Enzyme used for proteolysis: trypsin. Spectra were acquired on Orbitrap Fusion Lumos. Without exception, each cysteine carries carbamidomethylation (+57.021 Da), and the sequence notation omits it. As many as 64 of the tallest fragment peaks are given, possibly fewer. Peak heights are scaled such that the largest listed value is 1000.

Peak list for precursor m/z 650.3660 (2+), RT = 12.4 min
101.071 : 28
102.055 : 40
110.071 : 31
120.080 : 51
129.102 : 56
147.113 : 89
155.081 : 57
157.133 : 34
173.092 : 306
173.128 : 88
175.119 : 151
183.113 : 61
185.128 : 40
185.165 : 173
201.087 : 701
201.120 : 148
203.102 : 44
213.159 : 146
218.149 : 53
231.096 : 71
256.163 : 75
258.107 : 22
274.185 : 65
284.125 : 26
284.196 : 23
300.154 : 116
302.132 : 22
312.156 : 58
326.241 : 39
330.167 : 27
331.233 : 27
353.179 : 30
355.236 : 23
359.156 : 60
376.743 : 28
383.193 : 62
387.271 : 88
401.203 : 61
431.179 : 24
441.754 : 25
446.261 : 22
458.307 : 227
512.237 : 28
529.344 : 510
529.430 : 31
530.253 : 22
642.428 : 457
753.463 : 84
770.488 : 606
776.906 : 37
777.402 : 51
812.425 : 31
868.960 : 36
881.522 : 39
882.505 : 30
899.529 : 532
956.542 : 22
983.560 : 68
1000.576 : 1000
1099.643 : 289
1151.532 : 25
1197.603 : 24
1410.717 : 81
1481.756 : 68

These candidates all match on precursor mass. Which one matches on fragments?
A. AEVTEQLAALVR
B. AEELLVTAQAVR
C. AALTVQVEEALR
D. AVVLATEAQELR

A: AEVTEQLAALVR.

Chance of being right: 99%
Peak assignments:
immonium Q 101.071
immonium E 102.055
int LA-CO 157.133
a2 173.092
y1 175.119
int LA 185.128
int LV-CO 185.165
b2 201.087
int TE-CO 203.102
int LV 213.159
int TE 231.096
int LAA 256.163
int EQ 258.107
y2 274.185
int ALV 284.196
b3 300.154
int EVT-H2O 312.156
int EVT 330.167
int AALV 355.236
int TEQ 359.156
b4-H2O 383.193
y3 387.271
b4 401.203
y8-NH3++ 441.754
y4 458.307
b5-H2O 512.237
y5 529.344
y6 642.428
y7-NH3 753.463
y7 770.488
y8-H2O 881.522
y8-NH3 882.505
y8 899.529
y9 1000.576
y10 1099.643